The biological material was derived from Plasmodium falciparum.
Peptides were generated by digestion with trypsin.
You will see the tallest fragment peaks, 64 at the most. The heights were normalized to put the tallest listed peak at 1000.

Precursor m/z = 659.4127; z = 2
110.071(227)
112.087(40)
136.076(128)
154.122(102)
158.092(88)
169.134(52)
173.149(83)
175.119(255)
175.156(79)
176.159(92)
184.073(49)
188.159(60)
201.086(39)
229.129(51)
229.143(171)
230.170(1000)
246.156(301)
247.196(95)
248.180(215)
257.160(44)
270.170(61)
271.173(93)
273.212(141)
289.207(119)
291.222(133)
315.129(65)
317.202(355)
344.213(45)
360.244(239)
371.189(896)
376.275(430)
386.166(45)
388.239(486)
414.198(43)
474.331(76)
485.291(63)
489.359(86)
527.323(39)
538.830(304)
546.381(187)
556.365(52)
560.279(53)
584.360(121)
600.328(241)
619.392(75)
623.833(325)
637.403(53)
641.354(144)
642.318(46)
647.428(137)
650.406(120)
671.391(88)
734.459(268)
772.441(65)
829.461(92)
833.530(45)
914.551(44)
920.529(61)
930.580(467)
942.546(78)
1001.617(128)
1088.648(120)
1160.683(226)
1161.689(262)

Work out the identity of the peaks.
tag ion (230.17) | b2 (388.24) | y7 (930.58) | y1 (376.28) | b1 (317.20) | y5 (734.46) | a2 (360.24) | y3 (546.38) | y4 (647.43) | y8 (1001.62) | b4 (584.36) | precursor-H2O 2+ (650.41) | a1 (289.21) | b7 (829.46) | b5 (671.39) | y2 (489.36) | b8 (942.55) | b6 (772.44) | b3 (485.29) | a4 (556.37) | y6 (833.53) | a8 (914.55)

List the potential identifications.
1. [TMT6plex]-SAPVSTGIK[TMT6plex] 0.99

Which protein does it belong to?
Histone H3 (Q27718), residues 29 to 37; number of other genes with the same peptide: 1.

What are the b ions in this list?
b1, b2, b3, b4, b5, b6, b7 and b8.

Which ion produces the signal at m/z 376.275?
m/z 376.275 is due to y1, that is, the last residue (K), charge 1+.